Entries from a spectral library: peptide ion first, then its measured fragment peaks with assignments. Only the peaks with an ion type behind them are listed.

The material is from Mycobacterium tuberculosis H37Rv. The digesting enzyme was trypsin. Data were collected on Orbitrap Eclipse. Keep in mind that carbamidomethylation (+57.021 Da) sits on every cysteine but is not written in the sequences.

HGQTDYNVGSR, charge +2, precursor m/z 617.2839
110.070 ... 63 "imm. H"
112.086 ... 5 "imm. R-NH3"
167.092 ... 8 "a2"
175.118 ... 21 "y1"
195.086 ... 57 "b2"
305.133 ... 12 "b3-H2O"
306.120 ... 6 "b3-NH3"
319.170 ... 7 "y3"
323.145 ... 10 "b3"
539.215 ... 14 "b5"
608.274 ... 26 "prec-H2O++"
695.338 ... 31 "y6"
810.368 ... 11 "y7"
816.313 ... 5 "b7"
911.410 ... 30 "y8"
915.390 ... 6 "b8"
1021.450 ... 12 "y9-H2O"
1039.462 ... 41 "y9"
1079.463 ... 9 "y10-NH3"
1096.483 ... 100 "y10"
Confidence: 99%

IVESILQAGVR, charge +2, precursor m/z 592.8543
175.119 ... 31 "y1"
185.165 ... 58 "a2"
213.160 ... 22 "b2"
402.247 ... 15 "y4"
513.283 ... 19 "y5-NH3"
530.307 ... 22 "y5"
643.390 ... 47 "y6"
843.508 ... 43 "y8"
955.530 ... 22 "y9-NH3"
972.550 ... 100 "y9"
Confidence: 99%

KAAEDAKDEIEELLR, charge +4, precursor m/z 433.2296
158.092 ... 22 "y1-NH3"
175.119 ... 99 "y1"
200.140 ... 19 "b2"
271.178 ... 29 "b3"
288.204 ... 88 "y2"
401.288 ... 75 "y3"
479.730 ... 29 "b9++"
512.322 ... 24 "y4-H2O"
515.247 ... 25 "b5"
530.332 ... 100 "y4"
586.287 ... 31 "b6"
641.364 ... 42 "y5-H2O"
659.373 ... 36 "y5"
Confidence: 99%

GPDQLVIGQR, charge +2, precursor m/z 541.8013
127.087 ... 25 "a2"
155.082 ... 11 "b2"
175.119 ... 18 "y1"
213.087 ... 10 "PD internal"
270.109 ... 32 "b3"
341.147 ... 16 "PDQ internal"
360.199 ... 51 "y3"
381.142 ... 9 "b4-NH3"
398.168 ... 16 "b4"
473.284 ... 76 "y4"
483.259 ... 12 "a5"
494.225 ... 11 "b5-NH3"
511.250 ... 11 "b5"
513.290 ... 7 "y9++"
572.353 ... 100 "y5"
685.436 ... 68 "y6"
796.468 ... 11 "y7-NH3"
813.494 ... 31 "y7"
911.493 ... 7 "y8-NH3"
928.520 ... 37 "y8"
Confidence: 99%